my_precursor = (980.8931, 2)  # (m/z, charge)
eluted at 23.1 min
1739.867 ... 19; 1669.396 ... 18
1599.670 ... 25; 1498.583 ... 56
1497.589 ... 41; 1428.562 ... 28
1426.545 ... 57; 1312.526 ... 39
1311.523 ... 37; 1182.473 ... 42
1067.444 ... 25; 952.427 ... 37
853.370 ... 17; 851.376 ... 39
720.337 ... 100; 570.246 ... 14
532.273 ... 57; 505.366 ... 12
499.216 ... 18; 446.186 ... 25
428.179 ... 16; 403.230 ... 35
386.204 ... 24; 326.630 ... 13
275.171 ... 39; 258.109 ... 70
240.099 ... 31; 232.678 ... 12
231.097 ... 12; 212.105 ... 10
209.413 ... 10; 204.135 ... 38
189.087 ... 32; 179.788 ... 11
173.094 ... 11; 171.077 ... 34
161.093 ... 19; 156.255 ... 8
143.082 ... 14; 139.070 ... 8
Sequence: STSSTADEDDTMGMEQAGK
Confidence: 0.99
Precursor error: +2.2 ppm
Cleavages seen: 13 of 18
Precursor neutral mass: 1959.772 Da
Order taken from the database: S1-T2, S3-T5, G13-M14, G18-K19
Fragment ions:
  720.337 y7
  258.109 b3-H2O
  1426.545 y13
  532.273 y5
  1498.583 y14 isotope
  1182.473 y11
  1497.589 y14
  851.376 y8
  275.171 y3
  1312.526 y12 isotope
  204.135 y2
  952.427 y9
  1311.523 y12
  403.230 y4
  171.077 b2-H2O
  189.087 b2
  446.186 b5-H2O
  1067.444 y10
  386.204 y4-NH3
  161.093 a2
  173.094 int(TA)

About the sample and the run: For digestion, trypsin was used. Ions fragmented via HCD.